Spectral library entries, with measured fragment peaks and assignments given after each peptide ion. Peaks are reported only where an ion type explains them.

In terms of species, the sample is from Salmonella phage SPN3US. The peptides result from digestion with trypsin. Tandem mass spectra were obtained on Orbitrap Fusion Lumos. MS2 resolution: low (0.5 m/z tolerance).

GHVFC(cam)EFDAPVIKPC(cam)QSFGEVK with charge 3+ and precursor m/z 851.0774
m=110.1;h=4805 immonium H
m=120.2;h=2433 immonium F
m=129.1;h=8047 y1-H2O
m=147.1;h=3191 y1
m=195.1;h=10000 b2
m=246.2;h=3223 y2
m=276.1;h=1277 b3-H2O
m=294.1;h=5420 b3
m=375.3;h=960 y3
m=432.2;h=2979 y4
m=433.2;h=867 y4 M+1
m=526.4;h=956 y9²⁺
m=532.3;h=850 b9²⁺
m=579.3;h=790 y5
m=730.2;h=950 b6
m=794.5;h=856 y7
m=992.3;h=1517 b8
m=1051.4;h=4902 y9
m=1063.4;h=1914 b9
Reliability: 99%